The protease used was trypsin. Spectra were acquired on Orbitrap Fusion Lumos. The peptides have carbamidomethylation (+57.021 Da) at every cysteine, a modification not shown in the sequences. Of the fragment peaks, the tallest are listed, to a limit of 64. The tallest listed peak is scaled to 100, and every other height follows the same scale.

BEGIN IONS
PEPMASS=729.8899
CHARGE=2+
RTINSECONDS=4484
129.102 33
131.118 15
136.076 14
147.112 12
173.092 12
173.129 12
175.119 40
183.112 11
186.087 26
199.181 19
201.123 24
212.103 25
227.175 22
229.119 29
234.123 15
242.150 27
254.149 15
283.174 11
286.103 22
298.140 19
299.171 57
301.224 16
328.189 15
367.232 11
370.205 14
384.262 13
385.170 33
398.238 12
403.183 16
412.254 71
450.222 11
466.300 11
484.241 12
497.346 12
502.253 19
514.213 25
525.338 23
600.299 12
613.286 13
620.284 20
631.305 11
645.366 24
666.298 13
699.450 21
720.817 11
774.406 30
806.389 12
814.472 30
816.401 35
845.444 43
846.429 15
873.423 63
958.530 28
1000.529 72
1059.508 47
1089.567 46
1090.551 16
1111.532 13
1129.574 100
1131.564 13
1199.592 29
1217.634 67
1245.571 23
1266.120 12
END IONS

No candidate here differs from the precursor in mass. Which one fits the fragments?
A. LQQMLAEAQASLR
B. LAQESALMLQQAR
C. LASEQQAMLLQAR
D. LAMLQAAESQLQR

The peptide is LQQMLAEAQASLR (A). The matched b and y ions number 9 for A, 2 for B, 1 for C and 1 for D.

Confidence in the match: 99%
Ion assignments: 175.119 = y1; 242.150 = b2; 370.205 = b3; 645.366 = y6; 774.406 = y7; 845.444 = y8; 958.530 = y9; 1089.567 = y10; 1217.634 = y11
Likely also present: LTGEWGPVCDVAR/2 at m/z 730.35, with 620.284 = y5; 816.401 = y7; 873.423 = y8; 1059.508 = y9; 1245.571 = y11